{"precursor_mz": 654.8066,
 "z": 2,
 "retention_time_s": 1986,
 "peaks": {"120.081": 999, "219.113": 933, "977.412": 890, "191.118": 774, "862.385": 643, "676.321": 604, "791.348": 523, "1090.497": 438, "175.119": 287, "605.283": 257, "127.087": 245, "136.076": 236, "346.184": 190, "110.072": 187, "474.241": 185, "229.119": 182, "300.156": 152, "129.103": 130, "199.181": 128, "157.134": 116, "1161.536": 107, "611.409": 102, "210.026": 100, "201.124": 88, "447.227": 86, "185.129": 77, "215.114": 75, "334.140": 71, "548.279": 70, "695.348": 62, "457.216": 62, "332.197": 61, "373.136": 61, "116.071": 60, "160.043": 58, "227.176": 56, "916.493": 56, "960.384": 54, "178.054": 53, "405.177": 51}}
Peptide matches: {"FALDADAMQGNR": "almost certain, 99%"}
PTMs: none
Calculated monoisotopic mass: 1307.5928 Da
Precursor error: +4.4 ppm
Intensity explained: 82%
Species: Candidatus Nitrospira
Neutral mass: 1307.599 Da
Order taken from the database: G10-N11
Interpreted peaks: [(120.081, "immonium F"), (157.134, "internal-AL-CO"), (175.119, "y1"), (185.129, "internal-AL"), (191.118, "a2"), (201.124, "internal-LD-CO"), (219.113, "b2"), (229.119, "internal-LD"), (300.156, "internal-ALD"), (332.197, "b3"), (346.184, "y3"), (373.136, "internal-DADA"), (447.227, "b4"), (457.216, "y4-NH3"), (474.241, "y4"), (605.283, "y5"), (676.321, "y6"), (791.348, "y7"), (862.385, "y8"), (960.384, "y9-NH3"), (977.412, "y9"), (1090.497, "y10"), (1161.536, "y11")]

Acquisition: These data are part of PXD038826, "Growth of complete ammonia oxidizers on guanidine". The sample analysed here came from Candidatus Nitrospira inopinata. The peptides come from proteins digested with trypsin. Mass spectrometer: Q Exactive HF. Fragmentation method: HCD.